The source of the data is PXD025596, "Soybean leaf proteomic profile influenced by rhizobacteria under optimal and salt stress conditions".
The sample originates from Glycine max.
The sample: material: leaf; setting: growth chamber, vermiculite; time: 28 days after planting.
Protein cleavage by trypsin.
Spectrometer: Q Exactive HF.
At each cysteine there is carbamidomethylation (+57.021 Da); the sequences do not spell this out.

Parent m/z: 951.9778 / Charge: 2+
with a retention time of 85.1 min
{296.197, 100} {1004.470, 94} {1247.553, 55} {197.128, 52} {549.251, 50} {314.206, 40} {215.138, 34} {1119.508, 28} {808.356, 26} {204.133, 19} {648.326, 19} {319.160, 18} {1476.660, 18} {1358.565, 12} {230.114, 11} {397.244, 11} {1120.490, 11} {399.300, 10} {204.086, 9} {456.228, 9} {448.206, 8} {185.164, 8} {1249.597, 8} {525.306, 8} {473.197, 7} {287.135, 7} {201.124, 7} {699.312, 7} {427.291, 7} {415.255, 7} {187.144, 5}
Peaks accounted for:
  204.133 y2 +GK
  319.160 y3 +D
  448.206 y4 +E
  549.251 y5 +T
  648.326 y6 +V
  808.356 y7 +C
  1004.470 y9 +PV
  1119.508 y10 +D
  1247.553 y12 +GA
  1476.660 y14 +TQ
  215.138 b2 +IT
  314.206 b3 +V
  427.291 b4 +I
  1358.565 y13-NH3
  197.128 b2-H2O
  296.197 b3-H2O
  187.144 a2
  201.124 internal-TV
  230.114 internal-TQ
  287.135 internal-TQG
  415.255 internal-TVIT
  456.228 internal-PVCV
Top hit: ITVITQGADPVCVTEDGK (0.99)
PTMs: only the fixed ones; Calculated mass: 1901.9404 Da; Precursor error: +0.3 ppm; Matched intensity: 89%; Cleavages seen: 12 of 17; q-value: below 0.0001; Protein: Adenosine kinase (LOC100780391, C6T7F3); Precursor neutral mass: 1901.941 Da; Order not fixed by the main ion series: I1-T2, T5-Q6, G7-A8, P10-V11, G17-K18